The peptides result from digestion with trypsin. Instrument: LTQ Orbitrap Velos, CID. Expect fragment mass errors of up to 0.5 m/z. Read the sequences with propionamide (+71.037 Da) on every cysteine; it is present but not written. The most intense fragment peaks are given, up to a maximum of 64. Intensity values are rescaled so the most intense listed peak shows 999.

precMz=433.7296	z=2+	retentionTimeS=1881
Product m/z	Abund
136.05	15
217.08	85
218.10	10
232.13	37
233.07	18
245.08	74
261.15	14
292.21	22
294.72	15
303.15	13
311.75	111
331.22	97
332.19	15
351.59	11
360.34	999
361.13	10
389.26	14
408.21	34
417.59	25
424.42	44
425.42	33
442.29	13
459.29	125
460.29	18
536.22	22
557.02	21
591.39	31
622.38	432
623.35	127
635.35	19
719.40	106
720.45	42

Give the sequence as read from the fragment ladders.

The precursor's neutral mass is 865.445 Da, given m/z 433.7296 and charge 2+.

Here is the y series, read from the C-terminus and starting from water plus a proton (19.018):
y2 232.13: +213.11 = possibly G + R, or N + V (order not shown)
y3 331.22: +99.09 = V
y4 459.29: +128.07 = K/Q
y5 622.38: +163.09 = Y
y6 719.40: +97.02 = P
Between the last y ion and the whole peptide (MH+): 147.05 = F

Start at 1.007 (a proton) and follow the b series from the N-terminus:
b2 245.08: +244.07 = possibly D + E, or F + P, or L/I + M, or M(+15.99) + P (order not shown)
b3 408.21: +163.13 = Y
b4 536.22: +128.01 = K/Q
b5 635.35: +99.13 = V
Step from the last b ion to MH+ less water: 213.09 = possibly G + R, or N + V (order not shown)

These singly charged ions give only part of the sequence: FPY(K/Q)V[gap 213.11].

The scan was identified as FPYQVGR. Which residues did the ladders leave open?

213.11 Da is GR, whose residues add up to 213.123.
The peptide's calculated mass is 865.445 Da.

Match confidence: high, 99%
Interpreted peaks: 136.05 is immonium Y, 217.08 is a2, 232.13 is y2, 245.08 is b2, 311.75 is y5++, 331.22 is y3, 360.34 is y6++, 408.21 is b3, 459.29 is y4, 460.29 is y4 isotope, 536.22 is b4, 622.38 is y5, 623.35 is y5 isotope, 635.35 is b5, 719.40 is y6, 720.45 is y6 isotope